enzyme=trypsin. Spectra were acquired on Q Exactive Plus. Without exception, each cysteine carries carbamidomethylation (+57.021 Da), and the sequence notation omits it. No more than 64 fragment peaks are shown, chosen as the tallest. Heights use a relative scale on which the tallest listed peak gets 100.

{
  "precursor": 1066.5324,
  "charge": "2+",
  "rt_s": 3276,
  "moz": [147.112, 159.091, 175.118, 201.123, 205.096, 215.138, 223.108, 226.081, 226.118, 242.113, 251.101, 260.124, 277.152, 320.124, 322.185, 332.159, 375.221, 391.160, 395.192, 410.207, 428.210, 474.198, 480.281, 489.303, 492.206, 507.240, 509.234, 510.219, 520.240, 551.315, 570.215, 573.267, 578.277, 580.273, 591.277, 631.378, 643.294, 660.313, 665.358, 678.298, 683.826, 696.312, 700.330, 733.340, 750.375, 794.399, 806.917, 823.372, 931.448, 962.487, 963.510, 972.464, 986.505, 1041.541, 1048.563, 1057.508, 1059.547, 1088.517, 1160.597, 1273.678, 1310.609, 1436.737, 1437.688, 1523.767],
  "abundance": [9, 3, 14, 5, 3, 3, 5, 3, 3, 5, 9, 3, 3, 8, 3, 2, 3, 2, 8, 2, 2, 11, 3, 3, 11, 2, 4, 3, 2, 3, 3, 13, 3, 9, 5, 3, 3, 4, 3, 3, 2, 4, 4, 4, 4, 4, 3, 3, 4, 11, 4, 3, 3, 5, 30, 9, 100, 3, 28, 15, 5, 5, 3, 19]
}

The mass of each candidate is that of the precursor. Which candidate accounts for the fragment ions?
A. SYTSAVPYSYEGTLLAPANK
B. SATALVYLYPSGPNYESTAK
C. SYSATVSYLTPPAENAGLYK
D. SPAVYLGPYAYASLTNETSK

C
b and y ions matched in the spectrum: 4 for A, 2 for B, 15 for C and 2 for D.

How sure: confident, 99%
Matched peaks: y10 1059.547; y11 1160.597; y14 1523.767; y12 1273.678; y9 962.487; b5-H2O 492.206; parent-H2O++ 1057.508; int. PPAENA 580.273; y1 147.112; b2 251.101; b3-H2O 320.124; int. PPAE 395.192; int. SAT-H2O 242.113; y10-H2O 1041.541; b6-H2O 591.277; int. TV 201.123; y13 1436.737; a2 223.108; y7 794.399; b7 696.312; int. PPAEN 509.234; y5 551.315; y6 665.358; y4 480.281; int. SAT 260.124; int. YL 277.152; b5 510.219; b7-H2O 678.298; b9 972.464; int. LT 215.138; b4-H2O 391.160